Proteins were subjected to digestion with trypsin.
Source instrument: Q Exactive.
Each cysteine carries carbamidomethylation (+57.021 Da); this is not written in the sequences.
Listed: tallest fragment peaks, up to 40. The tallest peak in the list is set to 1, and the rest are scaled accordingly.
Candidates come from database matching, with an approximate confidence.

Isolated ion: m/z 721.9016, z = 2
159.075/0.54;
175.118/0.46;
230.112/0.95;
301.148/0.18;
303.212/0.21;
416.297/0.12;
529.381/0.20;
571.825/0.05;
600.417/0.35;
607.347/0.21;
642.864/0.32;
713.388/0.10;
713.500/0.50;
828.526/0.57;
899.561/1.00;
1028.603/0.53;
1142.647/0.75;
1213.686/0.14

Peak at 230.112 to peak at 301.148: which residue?
A gap of 71.036 fits alanine (A), residue mass 71.037.

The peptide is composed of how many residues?
The peptide has 14 residues.

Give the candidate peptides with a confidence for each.
ASAANAEDLALIKR, secure

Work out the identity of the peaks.
159.075 (b2), 175.118 (y1), 230.112 (b3), 301.148 (b4), 303.212 (y2), 416.297 (y3), 529.381 (y4), 571.825 (y10^2), 600.417 (y5), 607.347 (y11^2), 642.864 (y12^2), 713.388 (precursor-17^2), 713.500 (y6), 828.526 (y7), 1028.603 (y9), 1142.647 (y10), 1213.686 (y11)